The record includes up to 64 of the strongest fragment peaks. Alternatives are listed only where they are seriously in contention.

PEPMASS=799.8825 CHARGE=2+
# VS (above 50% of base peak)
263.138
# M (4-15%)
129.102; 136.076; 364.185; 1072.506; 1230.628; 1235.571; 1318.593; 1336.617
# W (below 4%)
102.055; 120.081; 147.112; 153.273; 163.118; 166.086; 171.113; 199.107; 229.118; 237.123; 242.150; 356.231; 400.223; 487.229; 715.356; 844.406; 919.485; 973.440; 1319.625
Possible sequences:
1. GVKDSDIEEVYTPF (0.99)
PTMs: none
Precursor error: -0.5 ppm
Explained intensity: 93%
Backbone bonds with an ion: 8 of 13
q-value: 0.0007
Specificity: one end was not made by the enzyme
Assigned peaks:
E immonium	102.055
F immonium	120.081
a2	129.102
Y immonium	136.076
y1	166.086
int. TP-28	171.113
int. TP	199.107
int. DI	229.118
y2	263.138
y3	364.185
b4	400.223
b9^2	487.229
b7	715.356
b8	844.406
b9	973.440
b10	1072.506
b11	1235.571
b12-18	1318.593
b12-17	1319.625
b12	1336.617

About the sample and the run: The protease here was trypsin. MS2 spectra: HCD, acquired on Q Exactive HF.